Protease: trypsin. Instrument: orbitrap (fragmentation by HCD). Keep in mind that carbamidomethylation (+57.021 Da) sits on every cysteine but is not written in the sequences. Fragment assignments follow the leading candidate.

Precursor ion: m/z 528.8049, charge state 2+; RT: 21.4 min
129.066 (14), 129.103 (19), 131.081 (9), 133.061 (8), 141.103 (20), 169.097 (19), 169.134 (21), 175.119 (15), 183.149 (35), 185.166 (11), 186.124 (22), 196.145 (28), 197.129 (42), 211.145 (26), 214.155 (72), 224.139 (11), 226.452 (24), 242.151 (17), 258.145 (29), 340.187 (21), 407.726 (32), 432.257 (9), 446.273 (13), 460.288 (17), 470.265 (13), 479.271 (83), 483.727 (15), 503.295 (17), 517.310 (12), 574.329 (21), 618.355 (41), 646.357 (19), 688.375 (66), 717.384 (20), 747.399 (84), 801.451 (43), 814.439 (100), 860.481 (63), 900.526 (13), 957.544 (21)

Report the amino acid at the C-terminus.
It is arginine (R).

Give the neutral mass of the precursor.
Subtract 1.00728 from the m/z and multiply the result by 2: 1055.595 Da.

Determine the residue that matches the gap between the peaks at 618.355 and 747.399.
The match is glutamate (E): gap 129.044, residue mass 129.043.

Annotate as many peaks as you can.
175.12 [y1 +R], 446.27 [y4 +ATV], 517.31 [y5 +A], 618.36 [y6 +T], 747.40 [y7 +E], 860.48 [y8 +L], 957.54 [y9 +P], 479.27 [y9^2], 197.13 [b2 +VP], 470.27 [y9-H2O^2], 169.13 [a2], 340.19 [int(PLE)]

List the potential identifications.
* VPLETAATVR (confidence 0.99)
Looks chimeric with: SAVLNAASVAR/2 at m/z 529.80, with 258.15 [b3], 432.26 [y4], 503.30 [y5], 574.33 [y6], 688.38 [y7], 900.53 [y9]